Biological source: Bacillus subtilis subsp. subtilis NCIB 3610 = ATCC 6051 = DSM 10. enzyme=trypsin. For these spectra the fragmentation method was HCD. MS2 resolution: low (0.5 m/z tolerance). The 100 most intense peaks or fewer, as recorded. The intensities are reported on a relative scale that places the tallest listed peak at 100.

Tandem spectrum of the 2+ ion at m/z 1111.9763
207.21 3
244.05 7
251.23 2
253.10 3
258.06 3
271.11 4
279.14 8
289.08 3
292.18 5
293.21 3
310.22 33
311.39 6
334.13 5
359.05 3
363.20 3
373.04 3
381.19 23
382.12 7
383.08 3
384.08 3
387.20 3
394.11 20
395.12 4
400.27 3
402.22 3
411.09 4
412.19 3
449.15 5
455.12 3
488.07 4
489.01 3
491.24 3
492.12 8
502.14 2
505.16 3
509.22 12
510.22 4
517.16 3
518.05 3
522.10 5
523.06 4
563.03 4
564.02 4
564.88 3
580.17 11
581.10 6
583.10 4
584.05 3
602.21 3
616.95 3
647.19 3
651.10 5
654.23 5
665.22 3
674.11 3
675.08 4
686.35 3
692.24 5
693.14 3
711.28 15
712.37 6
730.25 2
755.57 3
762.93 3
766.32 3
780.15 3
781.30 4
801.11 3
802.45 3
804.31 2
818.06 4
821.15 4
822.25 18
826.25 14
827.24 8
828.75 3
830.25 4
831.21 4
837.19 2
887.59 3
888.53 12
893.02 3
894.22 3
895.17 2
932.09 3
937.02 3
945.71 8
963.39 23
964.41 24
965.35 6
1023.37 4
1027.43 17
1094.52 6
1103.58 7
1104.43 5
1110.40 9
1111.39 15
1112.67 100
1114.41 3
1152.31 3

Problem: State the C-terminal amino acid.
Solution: Lysine, written K.

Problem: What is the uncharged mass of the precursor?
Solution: 2221.938 Da = 2 × (m/z − 1.00728).

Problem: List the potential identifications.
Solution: GIYDDQEEYFHDMAQAYK, very high

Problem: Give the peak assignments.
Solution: 310.22 is y(2), 381.19 is y(3), 509.22 is y(4), 580.17 is y(5), 711.28 is y(6), 826.25 is y(7), 963.39 is y(8), 766.32 is y(12)++, 334.13 is b(3), 449.15 is b(4), 564.02 is b(5), 692.24 is b(6), 822.25 is b(13)++, 491.24 is y(4)-H2O, 674.11 is b(6)-H2O, 804.31 is b(7)-NH3, 382.12 is y(3) isotope, 510.22 is y(4) isotope, 712.37 is y(6) isotope, 827.24 is y(7) isotope

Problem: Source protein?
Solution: Uncharacterized protein YxjH (yxjH, P42319), residues 164 to 181.

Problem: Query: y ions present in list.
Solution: y2, y3, y4, y5, y6, y7, y8 and y12.

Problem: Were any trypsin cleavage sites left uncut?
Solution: No site was missed.